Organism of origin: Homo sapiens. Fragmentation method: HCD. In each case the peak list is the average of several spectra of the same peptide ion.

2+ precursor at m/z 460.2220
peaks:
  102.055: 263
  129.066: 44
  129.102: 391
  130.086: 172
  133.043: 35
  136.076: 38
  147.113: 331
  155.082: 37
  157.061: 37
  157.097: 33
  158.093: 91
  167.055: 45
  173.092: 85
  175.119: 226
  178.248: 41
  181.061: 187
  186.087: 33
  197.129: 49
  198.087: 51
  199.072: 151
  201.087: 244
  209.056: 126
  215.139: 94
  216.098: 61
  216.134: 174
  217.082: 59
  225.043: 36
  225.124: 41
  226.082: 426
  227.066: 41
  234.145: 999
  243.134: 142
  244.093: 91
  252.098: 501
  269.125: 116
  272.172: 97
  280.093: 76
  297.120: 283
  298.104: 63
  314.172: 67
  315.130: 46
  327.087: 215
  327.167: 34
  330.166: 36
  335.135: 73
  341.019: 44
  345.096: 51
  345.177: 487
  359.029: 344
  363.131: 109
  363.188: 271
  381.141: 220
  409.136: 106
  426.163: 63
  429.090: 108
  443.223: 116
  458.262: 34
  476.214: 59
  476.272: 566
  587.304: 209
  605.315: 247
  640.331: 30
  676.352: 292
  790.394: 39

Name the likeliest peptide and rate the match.
* ENAELESK - high

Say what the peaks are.
102.06 = a1+, 129.10 = y1-H2O+, 130.09 = y1-NH3+, 147.11 = y1+, 158.09 = internal NA-CO, 173.09 = internal AE-CO, 186.09 = internal NA, 199.07 = internal ES-H2O, 201.09 = internal AE, 215.14 = internal EL-CO, 216.10 = a2+, 216.13 = y2-H2O+, 217.08 = internal ES, 225.12 = internal EL-H2O, 226.08 = b2-H2O+, 227.07 = b2-NH3+, 234.15 = y2+, 243.13 = internal EL, 244.09 = b2+, 297.12 = b3-H2O+, 298.10 = b3-NH3+, 314.17 = internal AEL, 315.13 = b3+, 330.17 = y6-NH3++, 345.18 = y3-H2O+, 363.19 = y3+, 426.16 = b4-H2O+, 458.26 = y4-H2O+, 476.27 = y4+, 587.30 = y5-H2O+, 605.32 = y5+, 676.35 = y6+, 790.39 = y7+

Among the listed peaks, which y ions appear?
y1, y2, y3, y4, y5, y6 and y7.

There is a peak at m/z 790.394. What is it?
m/z 790.394 is identified as y7+, representing the last 7 residues (NAELESK), charge 1+.

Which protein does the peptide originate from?
Keratin, type I cytoskeletal 39 (KRT39, Q6A163), residues 120 to 127.

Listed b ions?
b2 and b3.